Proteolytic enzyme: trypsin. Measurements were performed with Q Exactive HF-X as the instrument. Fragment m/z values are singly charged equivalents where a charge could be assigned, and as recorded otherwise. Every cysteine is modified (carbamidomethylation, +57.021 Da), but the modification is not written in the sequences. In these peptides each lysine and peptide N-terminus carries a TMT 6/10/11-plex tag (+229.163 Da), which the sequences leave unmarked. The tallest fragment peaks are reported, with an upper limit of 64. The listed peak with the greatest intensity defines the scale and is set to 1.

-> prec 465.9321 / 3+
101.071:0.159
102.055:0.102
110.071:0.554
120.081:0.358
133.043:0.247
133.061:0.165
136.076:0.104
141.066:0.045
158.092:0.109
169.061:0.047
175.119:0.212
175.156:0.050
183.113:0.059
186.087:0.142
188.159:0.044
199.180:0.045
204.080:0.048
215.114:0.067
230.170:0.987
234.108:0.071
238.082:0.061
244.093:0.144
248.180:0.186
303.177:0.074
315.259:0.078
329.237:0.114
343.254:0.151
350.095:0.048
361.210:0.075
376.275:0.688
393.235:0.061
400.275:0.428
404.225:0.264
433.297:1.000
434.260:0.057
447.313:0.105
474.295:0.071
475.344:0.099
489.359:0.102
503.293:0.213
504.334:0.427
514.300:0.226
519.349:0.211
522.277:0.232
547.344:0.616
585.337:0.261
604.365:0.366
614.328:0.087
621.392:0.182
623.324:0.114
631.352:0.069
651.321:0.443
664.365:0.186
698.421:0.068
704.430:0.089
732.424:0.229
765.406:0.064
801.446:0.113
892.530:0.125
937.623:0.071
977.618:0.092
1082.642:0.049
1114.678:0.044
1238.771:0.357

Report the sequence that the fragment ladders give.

Given a precursor m/z of 465.9321 and a charge of 3+, the neutral mass equals 1394.774 Da.

y series | from C-terminus | start H2O + H+ (19.018):
y1 376.275: +357.257 = K(+229.16)
y2 433.297: +57.022 = G
y3 504.334: +71.037 = A
y4 664.365: +160.031 = C(+57.02)
Last y ion to whole peptide (MH+): 731.42 = an unresolved gap

b series | from N-terminus | start H+ (1.007):
b1 343.254: +342.247 = L/I with the terminal +229.16
b2 400.275: +57.021 = G
b3 547.344: +147.069 = F
b4 604.365: +57.021 = G
b5 732.424: +128.059 = Q

The peptide matched here is IGFGQCAGK; its mass is calculated as 1394.775 Da. The ladders do not distinguish L from I.

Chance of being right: 0.99
Marked peaks: 376.275: y1; 433.297: y2; 504.334: y3; 664.365: y4; 343.254: b1; 400.275: b2; 547.344: b3; 604.365: b4; 732.424: b5; 315.259: a1; 519.349: a3; 704.430: a5; 101.071: immonium Q; 120.081: immonium F; 133.043: immonium C(cam); 230.170: cleaved tag